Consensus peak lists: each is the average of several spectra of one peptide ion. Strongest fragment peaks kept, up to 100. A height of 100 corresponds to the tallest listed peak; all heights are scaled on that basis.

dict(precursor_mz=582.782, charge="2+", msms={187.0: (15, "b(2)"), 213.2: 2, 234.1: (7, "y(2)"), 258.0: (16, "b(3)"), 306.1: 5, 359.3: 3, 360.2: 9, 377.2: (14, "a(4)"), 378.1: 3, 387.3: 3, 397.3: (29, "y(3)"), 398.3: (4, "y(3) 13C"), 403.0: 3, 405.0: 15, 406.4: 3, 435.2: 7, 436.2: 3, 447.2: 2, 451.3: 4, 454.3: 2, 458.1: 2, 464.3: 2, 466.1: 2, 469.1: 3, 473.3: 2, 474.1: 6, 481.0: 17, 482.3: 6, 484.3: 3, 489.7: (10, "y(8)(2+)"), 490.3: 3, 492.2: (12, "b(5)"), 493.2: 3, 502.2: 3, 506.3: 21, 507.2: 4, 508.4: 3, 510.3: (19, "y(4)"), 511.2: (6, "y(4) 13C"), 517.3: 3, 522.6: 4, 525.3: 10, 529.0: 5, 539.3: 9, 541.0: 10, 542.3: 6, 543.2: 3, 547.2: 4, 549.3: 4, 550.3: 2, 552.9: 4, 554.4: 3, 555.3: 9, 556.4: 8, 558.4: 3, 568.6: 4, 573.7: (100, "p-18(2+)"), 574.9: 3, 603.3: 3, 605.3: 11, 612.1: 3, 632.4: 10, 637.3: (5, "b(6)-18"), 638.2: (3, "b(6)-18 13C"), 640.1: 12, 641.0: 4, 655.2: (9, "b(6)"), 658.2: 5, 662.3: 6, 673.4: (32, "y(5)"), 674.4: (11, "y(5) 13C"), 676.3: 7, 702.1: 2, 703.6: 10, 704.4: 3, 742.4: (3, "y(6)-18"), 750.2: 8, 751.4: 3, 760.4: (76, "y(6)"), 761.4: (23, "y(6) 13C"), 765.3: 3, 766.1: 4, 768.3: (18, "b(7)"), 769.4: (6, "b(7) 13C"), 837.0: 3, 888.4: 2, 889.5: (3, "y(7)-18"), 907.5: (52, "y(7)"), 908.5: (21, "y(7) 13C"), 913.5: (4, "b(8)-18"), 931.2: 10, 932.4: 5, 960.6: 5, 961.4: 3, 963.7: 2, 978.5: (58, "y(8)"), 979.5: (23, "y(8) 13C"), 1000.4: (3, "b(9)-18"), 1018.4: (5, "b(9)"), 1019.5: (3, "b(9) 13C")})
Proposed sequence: GEAFSYIYSK
Certainty: 99%
Share of listed intensity explained: 62%
Protein: (S)-ureidoglycine aminohydrolase (allE, P75713)
Protein positions: 244-253
Protein's organism: Escherichia coli

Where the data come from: Sample species: Escherichia coli. MS2 fragmentation method: CID. Fragments were measured at unit resolution, so match them within 0.5 m/z.